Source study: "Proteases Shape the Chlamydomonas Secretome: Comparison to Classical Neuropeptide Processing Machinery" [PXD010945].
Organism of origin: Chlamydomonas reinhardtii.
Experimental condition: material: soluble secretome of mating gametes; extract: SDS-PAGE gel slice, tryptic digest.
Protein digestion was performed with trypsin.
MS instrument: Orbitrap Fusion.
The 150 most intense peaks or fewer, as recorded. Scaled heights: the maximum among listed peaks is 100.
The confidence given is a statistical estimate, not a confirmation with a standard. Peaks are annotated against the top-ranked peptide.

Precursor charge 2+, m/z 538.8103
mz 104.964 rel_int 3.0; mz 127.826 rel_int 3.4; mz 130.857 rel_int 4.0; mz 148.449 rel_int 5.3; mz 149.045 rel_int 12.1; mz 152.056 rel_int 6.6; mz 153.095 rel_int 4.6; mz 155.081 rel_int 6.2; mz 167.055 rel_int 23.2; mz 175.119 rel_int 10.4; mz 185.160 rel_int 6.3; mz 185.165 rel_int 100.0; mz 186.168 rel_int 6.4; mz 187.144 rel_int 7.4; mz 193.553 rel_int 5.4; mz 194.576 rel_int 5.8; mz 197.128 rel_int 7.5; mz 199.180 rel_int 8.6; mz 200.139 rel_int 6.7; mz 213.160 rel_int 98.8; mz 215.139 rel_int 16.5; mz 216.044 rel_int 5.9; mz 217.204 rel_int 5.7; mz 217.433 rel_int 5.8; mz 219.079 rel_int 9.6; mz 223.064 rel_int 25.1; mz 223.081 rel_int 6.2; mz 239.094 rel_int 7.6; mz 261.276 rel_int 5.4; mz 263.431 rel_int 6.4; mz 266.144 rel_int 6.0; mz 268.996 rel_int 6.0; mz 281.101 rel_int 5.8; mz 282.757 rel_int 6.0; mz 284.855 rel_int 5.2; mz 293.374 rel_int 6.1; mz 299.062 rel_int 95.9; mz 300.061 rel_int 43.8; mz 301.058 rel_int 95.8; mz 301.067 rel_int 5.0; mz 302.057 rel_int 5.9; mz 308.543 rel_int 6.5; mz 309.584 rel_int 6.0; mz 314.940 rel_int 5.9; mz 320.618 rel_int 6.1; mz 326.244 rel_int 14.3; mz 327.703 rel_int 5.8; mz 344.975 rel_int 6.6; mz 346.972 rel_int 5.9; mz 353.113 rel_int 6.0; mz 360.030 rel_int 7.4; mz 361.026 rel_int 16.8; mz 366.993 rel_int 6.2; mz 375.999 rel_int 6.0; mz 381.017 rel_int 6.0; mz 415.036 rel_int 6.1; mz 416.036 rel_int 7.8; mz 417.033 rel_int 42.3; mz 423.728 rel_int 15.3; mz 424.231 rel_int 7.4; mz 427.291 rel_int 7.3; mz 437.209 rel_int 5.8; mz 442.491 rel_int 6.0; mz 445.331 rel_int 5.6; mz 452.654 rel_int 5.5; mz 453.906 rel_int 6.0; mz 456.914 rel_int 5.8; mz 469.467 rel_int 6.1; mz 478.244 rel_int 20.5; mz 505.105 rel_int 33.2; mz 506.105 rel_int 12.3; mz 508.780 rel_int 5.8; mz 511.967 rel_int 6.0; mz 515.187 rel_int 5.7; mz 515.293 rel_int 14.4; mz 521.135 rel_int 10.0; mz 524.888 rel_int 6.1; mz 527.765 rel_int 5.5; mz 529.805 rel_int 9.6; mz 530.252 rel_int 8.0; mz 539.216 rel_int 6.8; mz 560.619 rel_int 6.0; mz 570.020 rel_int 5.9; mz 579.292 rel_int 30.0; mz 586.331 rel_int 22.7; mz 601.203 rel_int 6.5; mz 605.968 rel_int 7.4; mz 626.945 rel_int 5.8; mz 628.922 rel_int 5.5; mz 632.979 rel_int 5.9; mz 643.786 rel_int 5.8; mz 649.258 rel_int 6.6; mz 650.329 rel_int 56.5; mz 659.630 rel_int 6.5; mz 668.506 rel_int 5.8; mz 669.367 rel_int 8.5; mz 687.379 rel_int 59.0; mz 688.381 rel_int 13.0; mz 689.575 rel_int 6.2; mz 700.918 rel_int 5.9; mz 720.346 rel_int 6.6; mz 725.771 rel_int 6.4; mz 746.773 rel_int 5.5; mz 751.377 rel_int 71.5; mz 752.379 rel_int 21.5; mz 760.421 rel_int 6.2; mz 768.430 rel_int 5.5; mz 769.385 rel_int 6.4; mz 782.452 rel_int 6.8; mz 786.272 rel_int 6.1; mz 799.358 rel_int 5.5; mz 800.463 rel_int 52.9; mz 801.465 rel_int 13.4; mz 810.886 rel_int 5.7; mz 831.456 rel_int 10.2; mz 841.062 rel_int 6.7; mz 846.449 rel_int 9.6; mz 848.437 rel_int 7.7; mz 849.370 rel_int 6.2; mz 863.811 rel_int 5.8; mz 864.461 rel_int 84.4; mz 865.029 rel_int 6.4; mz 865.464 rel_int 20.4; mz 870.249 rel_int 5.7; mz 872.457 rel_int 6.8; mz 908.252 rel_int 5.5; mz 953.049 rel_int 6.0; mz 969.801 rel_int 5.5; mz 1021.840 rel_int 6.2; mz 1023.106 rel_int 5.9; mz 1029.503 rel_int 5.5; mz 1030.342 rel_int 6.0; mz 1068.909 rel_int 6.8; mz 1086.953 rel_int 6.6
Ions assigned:
175.119	y(1) +R
478.244	y(4) +GVM(ox)
579.292	y(5) +T
650.329	y(6) +A
751.377	y(7) +T
864.461	y(8) +L
213.160	b(2) +VL
326.244	b(3) +L
427.291	b(4) +T
515.293	y(5)-64
586.331	y(6)-64
687.379	y(7)-64
800.463	y(8)-64
846.449	y(8)-18
423.728	y(8)-18^2+
185.165	a(2)
529.805	precursor-18^2+
186.168	a(2) iso1
424.231	y(8)-18^2+ iso1
688.381	y(7)-64 iso1
752.379	y(7) iso1
801.465	y(8)-64 iso1
865.464	y(8) iso1
Hits:
#1 VLLTATGVM(ox)R (confident, 99%)
Theoretical neutral mass: 1075.6060 Da | Matched intensity: 42% | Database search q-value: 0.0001 | Protein: Acetyl-coenzyme A synthetase (CHLRE_07g353450v5, A8JFR9) | Observed mass: 1075.606 Da | Order not fixed by the main ion series: V1-L2, G7-M9